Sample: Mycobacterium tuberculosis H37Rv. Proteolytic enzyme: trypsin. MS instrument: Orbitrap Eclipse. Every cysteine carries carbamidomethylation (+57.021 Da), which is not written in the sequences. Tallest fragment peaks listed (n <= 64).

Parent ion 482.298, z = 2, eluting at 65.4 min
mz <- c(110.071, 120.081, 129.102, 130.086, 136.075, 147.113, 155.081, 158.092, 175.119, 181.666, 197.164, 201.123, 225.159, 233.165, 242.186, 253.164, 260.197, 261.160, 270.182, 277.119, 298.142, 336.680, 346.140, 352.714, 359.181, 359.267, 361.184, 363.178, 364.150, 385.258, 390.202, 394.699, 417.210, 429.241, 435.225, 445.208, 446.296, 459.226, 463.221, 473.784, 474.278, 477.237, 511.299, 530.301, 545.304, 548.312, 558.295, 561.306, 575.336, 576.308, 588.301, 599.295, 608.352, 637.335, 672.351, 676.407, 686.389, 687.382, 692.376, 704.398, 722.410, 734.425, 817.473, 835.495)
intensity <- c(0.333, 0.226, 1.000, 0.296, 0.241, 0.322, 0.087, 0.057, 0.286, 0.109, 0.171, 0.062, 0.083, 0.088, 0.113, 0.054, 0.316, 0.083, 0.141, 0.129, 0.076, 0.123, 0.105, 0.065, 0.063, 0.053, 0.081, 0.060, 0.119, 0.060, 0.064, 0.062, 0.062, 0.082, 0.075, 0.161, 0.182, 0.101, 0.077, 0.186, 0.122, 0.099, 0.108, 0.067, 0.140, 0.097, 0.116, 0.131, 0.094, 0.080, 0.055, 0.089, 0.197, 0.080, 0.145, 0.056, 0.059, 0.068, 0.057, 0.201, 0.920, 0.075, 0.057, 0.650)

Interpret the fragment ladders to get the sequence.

In neutral form, the 2+ precursor at m/z 482.298 has a mass of 962.581 Da.

y ions read from the C-terminal end; the starting point is water plus a proton (19.018):
y1 147.113: +128.095 = K
y2 260.197: +113.084 = L/I
y3 359.267: +99.070 = V
y4 446.296: +87.029 = S
y5 575.336: +129.040 = E
y6 722.410: +147.074 = F
y7 835.495: +113.085 = L/I
Intact peptide (MH+) less the final y ion: 128.09 = K

For the b series, read from the N-terminus and start from a proton (1.007):
b2 242.186: +241.179 = a gap that may be K + L/I (this step gives no order)
b 704.398: +462.212 = a stretch of undetermined residues
b 817.473: +113.075 = L/I
Mass difference, last b ion to MH+ minus H2O: 128.11 = K

The peptide that matches is KLFESVLK, with a calculated mass of 962.580 Da. Caveat: nothing in these steps tells L from I.

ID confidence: 99%
Peak assignments: [(120.081, "immonium F"), (129.102, "y1-H2O"), (130.086, "y1-NH3"), (147.113, "y1"), (225.159, "b2-NH3"), (242.186, "b2"), (260.197, "y2"), (346.140, "FES-H2O internal"), (359.267, "y3"), (364.150, "FES internal"), (390.202, "LFE internal"), (446.296, "y4"), (463.221, "FESV internal"), (473.784, "precursor-NH3^2+"), (477.237, "LFES internal"), (575.336, "y5"), (588.301, "b5-NH3"), (676.407, "a6"), (686.389, "b6-H2O"), (687.382, "b6-NH3"), (704.398, "b6"), (722.410, "y6"), (817.473, "b7"), (835.495, "y7")]
Likely co-fragmented peptide: IHYGQPGFAIADR (3+), giving y1 175.119, y3 361.184, y5 545.304, b5 599.295, y6 692.376